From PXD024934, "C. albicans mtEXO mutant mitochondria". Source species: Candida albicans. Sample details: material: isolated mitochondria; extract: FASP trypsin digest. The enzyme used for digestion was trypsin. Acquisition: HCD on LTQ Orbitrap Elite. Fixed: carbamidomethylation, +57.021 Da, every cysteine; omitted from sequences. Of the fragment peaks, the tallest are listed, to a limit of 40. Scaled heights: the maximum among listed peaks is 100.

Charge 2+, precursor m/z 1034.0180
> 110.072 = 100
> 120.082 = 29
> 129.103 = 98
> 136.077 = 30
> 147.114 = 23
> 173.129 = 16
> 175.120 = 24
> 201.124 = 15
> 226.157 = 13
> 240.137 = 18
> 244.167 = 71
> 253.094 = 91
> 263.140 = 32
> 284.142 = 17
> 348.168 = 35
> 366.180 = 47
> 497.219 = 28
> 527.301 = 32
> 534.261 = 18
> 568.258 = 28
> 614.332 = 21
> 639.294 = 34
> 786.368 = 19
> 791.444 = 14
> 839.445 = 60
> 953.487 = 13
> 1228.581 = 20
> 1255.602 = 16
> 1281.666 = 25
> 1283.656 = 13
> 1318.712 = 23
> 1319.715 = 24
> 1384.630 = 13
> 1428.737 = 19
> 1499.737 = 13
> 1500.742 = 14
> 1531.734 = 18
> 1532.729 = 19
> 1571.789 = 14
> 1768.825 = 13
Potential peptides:
- HDLMAAFGGTLNPGASPWPK, probability 99%
Modified residues: none
Molecular formula: C94H139N25O26S
Monoisotopic mass: 2066.0044 Da
Precursor mass error: +8.3 ppm
Matched intensity: 70%
Source protein: Ato2p (ATO2, A0A1D8PJ42)
Neutral mass: 2066.021 Da
Stretches of unproven order: H1-D2, G8-L11, P13-A15, P17-W18
Ion assignments: 110.07 = imm(H), 120.08 = imm(F), 129.10 = y1-H2O, 147.11 = y1, 226.16 = y2-H2O, 244.17 = y2, 253.09 = b2, 284.14 = internal PW, 348.17 = b3-H2O, 366.18 = b3, 497.22 = b4, 527.30 = y4, 568.26 = b5, 614.33 = y5, 639.29 = b6, 786.37 = b7, 839.45 = y8, 953.49 = y9, 1228.58 = b12, 1281.67 = y13, 1428.74 = y14